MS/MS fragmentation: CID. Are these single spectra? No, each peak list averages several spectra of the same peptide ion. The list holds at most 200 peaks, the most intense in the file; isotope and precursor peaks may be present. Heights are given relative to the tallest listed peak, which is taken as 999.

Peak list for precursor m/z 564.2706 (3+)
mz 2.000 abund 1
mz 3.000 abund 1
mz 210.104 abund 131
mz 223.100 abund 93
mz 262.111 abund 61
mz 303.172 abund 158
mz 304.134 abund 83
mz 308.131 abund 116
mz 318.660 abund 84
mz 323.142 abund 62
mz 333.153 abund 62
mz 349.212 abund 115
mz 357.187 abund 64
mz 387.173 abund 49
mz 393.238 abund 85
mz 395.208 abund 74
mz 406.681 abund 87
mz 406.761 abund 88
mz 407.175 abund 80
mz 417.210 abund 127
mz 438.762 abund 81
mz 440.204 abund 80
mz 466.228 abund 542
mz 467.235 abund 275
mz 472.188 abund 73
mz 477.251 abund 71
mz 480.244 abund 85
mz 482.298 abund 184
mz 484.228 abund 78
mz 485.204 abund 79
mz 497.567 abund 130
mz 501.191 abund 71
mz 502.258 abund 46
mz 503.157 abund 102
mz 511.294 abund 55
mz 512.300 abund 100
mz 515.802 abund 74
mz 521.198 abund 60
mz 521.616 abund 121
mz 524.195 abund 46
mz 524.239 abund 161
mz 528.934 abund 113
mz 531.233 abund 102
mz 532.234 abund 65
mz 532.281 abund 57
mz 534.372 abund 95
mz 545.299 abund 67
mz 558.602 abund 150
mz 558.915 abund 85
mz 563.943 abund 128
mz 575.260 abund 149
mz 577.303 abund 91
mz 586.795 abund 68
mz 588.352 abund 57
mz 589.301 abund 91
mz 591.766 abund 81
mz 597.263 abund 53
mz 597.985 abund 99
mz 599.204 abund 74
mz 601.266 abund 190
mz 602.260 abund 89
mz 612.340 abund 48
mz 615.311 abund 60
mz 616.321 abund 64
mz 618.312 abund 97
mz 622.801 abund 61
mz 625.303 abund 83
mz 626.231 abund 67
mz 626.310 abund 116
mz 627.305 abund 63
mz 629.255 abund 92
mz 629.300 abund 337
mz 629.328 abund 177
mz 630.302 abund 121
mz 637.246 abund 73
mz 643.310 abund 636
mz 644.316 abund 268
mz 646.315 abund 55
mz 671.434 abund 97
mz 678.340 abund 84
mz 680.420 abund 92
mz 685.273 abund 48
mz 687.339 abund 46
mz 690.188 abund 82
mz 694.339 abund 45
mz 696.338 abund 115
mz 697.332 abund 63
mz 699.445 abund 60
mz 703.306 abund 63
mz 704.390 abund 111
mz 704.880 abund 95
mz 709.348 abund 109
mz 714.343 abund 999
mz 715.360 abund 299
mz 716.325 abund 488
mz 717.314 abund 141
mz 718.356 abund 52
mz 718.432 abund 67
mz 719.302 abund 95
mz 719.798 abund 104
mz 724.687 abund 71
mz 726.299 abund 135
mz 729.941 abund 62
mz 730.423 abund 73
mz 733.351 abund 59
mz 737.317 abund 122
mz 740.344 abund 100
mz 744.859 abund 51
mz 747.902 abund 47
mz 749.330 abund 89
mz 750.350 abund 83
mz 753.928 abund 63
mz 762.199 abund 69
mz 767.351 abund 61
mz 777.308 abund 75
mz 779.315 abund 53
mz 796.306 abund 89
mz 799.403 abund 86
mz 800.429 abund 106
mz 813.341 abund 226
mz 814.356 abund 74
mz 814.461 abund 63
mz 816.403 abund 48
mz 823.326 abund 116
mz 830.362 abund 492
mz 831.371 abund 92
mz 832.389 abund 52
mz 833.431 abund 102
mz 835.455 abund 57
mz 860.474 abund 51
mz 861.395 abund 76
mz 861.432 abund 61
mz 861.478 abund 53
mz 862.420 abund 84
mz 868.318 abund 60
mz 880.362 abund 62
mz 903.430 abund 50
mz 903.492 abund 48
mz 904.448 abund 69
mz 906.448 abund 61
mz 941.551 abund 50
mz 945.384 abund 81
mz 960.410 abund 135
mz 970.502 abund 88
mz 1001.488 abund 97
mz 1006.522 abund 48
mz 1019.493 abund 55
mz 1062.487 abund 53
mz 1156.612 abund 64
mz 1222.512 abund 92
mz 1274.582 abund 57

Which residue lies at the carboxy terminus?
Arginine, R.

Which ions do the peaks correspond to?
mz,ion
303.17,y2
466.23,y3
629.30,y4
716.33,y5
830.36,y6
480.24,b5
643.31,b6
714.34,b7
861.40,b8
1062.49,b10
813.34,y6-17
406.68,y6-18^2+
407.18,y6-17^2+
960.41,y7-17
597.26,y9-18^2+
625.30,b6-18
696.34,b7-18
615.31,a6
558.60,parent-17^3+
333.15,int AFN
467.24,y3 13C
630.30,y4 13C
644.32,b6 13C
697.33,b7-18 13C
814.36,y6-17 13C
831.37,y6 13C

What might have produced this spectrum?
LAHASYAFNSYYQR
P(correct): 0.99

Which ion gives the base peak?
The m/z 714.343 peak is b7, meaning the first 7 residues (LAHASYA), charge 1+.

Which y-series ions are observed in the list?
y2, y3, y4, y5 and y6.